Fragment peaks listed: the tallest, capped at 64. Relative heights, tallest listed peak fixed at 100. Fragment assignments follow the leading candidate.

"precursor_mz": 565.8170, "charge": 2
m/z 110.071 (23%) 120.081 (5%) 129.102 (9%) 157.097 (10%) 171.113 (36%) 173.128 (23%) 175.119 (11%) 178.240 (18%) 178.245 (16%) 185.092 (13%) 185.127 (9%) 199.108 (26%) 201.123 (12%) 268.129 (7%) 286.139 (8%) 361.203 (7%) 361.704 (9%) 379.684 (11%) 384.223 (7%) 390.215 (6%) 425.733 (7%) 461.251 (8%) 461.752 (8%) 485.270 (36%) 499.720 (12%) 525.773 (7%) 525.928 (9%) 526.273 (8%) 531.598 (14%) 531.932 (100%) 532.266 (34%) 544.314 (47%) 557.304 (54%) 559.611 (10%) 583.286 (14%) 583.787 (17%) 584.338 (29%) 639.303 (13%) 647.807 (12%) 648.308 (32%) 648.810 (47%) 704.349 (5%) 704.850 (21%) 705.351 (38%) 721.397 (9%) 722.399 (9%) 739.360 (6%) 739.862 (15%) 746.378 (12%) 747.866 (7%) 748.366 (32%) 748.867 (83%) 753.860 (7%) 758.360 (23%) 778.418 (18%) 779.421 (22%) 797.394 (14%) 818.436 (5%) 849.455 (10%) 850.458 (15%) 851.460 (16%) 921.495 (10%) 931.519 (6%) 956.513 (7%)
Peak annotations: no assignments
ID: no reliable match

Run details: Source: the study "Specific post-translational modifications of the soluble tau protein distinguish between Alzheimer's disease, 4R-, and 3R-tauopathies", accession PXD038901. The sample is from Homo sapiens. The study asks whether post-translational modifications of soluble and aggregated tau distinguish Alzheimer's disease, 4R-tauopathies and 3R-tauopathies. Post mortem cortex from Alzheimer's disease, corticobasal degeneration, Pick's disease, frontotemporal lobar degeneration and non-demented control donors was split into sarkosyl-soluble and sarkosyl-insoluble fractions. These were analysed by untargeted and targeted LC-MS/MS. Conditions of this sample: material: post mortem brain cortex. Proteins were proteolysed with trypsin. Fragmentation by HCD; spectra measured on Orbitrap Fusion Lumos.